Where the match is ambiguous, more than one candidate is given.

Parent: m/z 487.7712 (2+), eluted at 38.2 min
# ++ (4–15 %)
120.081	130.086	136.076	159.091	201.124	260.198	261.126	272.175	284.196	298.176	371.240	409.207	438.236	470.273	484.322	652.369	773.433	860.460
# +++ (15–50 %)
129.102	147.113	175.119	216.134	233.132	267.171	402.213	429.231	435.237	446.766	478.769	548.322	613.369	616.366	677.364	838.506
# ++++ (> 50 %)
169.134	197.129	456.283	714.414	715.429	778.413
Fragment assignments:
175.12 y(1)
435.24 y(3)
548.32 y(4)
677.36 y(5)
778.41 y(6)
197.13 b(2)
298.18 b(3)
371.24 y(3)-CH4SO
484.32 y(4)-CH4SO
613.37 y(5)-CH4SO
714.41 y(6)-CH4SO
409.21 b(4)-H2O
169.13 a(2)
478.77 p-H2O++
Peptide: (+26)-VATELIM(ox)R, 80%
Precursor neutral mass: 973.528 Da

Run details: For these measurements the instrument was Orbitrap Fusion ETD and fragmentation was done by HCD. Material: synthetic peptides.